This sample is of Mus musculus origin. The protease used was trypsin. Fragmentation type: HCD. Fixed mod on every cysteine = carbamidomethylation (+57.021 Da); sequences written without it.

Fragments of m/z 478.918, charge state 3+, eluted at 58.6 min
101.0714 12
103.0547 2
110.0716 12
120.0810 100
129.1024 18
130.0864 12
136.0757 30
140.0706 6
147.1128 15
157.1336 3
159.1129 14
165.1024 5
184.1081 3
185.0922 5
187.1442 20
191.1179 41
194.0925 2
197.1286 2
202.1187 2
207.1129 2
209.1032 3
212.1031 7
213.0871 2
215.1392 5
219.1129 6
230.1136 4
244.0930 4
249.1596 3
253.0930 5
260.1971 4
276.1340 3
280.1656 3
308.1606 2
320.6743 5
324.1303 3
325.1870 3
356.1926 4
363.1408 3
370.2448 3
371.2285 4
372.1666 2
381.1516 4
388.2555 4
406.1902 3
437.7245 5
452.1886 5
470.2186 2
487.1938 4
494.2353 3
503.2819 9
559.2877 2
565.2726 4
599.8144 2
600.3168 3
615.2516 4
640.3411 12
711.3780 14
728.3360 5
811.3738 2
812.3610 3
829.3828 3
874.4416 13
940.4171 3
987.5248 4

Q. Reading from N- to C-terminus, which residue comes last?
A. That is lysine (K).

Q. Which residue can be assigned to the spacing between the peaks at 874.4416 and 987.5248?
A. It works out to 113.0832, which fits leucine or isoleucine (L/I) (residue mass 113.0841).

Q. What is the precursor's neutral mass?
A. Result 1433.732 Da; calc: (m/z − 1.00728) × 3.

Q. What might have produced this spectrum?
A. AFQTLYAHDQLK [99%]

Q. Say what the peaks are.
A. 101.0714 [immonium Q] | 110.0716 [immonium H] | 120.0810 [immonium F] | 129.1024 [y1-H2O] | 130.0864 [y1-NH3] | 136.0757 [immonium Y] | 147.1128 [y1] | 187.1442 [internal TL-CO] | 191.1179 [a2] | 197.1286 [internal TL-H2O] | 202.1187 [internal QT-CO] | 209.1032 [internal AH] | 212.1031 [internal QT-H2O] | 215.1392 [internal TL] | 219.1129 [b2] | 230.1136 [internal QT] | 244.0930 [internal DQ] | 253.0930 [internal HD] | 260.1971 [y2] | 276.1340 [internal FQ] | 320.6743 [y5++] | 324.1303 [internal AHD] | 356.1926 [y6++] | 370.2448 [y3-H2O] | 371.2285 [y3-NH3] | 372.1666 [internal YAH] | 381.1516 [internal HDQ] | 388.2555 [y3] | 437.7245 [y7++] | 452.1886 [internal AHDQ] | 487.1938 [internal YAHD] | 494.2353 [internal HDQL] | 503.2819 [y4] | 599.8144 [y10-H2O++] | 600.3168 [y10-H2O++ isotope] | 640.3411 [y5] | 711.3780 [y6] | 874.4416 [y7] | 987.5248 [y8]

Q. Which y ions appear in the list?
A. y1, y2, y3, y4, y5, y6, y7 and y8.

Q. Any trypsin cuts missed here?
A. No.

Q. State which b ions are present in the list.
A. b2.

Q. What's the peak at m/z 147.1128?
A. You are looking at y1 at m/z 147.1128, which corresponds to the last residue (K), charge 1+.